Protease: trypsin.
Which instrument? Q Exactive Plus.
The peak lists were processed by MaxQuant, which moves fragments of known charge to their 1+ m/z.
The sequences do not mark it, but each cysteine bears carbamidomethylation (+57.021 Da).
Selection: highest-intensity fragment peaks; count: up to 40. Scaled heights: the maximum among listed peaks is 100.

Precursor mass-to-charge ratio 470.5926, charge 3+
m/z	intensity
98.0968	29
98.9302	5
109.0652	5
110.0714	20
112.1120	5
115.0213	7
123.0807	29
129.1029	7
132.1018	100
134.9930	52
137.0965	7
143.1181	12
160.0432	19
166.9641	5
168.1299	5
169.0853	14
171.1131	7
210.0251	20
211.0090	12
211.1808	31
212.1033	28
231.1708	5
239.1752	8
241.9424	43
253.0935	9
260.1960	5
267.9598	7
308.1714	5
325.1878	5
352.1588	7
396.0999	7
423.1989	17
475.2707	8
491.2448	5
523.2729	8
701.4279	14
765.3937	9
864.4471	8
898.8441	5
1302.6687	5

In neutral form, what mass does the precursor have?
1408.756 Da, obtained as 3 × (m/z − 1.00728).

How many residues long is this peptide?
It contains 13 residues.

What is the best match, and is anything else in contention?
AVHDVKDVLDSVL
Estimated confidence: high, 99%

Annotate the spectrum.
132.10 y1; 212.10 b4²⁺; 110.07 immonium H; 423.20 b4; 143.12 a2; 765.39 b7; 171.11 b2; 352.16 int(VHD); 231.17 y2; 308.17 b3

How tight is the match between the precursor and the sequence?
Theory gives m/z 470.5927; the error is then -0.2 ppm.

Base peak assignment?
The identity of the m/z 132.1018 peak is y1: the last residue (L), charge 1+.

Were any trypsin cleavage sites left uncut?
Yes, 1; the enzyme did not cut after K6.